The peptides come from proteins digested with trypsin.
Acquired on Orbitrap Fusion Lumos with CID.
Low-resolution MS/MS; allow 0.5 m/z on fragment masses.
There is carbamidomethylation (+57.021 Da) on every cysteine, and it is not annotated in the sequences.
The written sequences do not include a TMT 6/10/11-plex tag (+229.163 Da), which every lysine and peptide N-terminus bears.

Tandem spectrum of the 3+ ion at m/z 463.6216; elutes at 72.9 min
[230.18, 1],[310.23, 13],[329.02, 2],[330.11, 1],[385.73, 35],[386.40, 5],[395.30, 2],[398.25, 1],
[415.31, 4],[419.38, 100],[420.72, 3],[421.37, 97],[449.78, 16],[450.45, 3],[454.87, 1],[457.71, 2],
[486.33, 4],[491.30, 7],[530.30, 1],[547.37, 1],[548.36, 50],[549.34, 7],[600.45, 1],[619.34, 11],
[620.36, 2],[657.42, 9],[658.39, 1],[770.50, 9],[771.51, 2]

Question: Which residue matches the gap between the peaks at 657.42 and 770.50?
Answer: Here the gap is 113.08, a match for leucine or isoleucine (L/I) with its residue mass of 113.08.

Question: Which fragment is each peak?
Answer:
* 491.30 = y2+
* 548.36 = y3+
* 619.34 = y4+
* 310.23 = y4++
* 395.30 = y6++
* 657.42 = b5+
* 770.50 = b6+
* 385.73 = b6++
* 421.37 = b7++
* 449.78 = b8++
* 549.34 = y3+ isotope
* 620.36 = y4+ isotope
* 658.39 = b5+ isotope

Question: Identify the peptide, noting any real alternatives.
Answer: VTVAGLAGKD [very strong]

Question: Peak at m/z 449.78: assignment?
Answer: The peak at m/z 449.78 is the ion b8++, which here means the first 8 residues (VTVAGLAG), charge 2+.

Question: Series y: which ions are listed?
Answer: y2, y3, y4 and y6.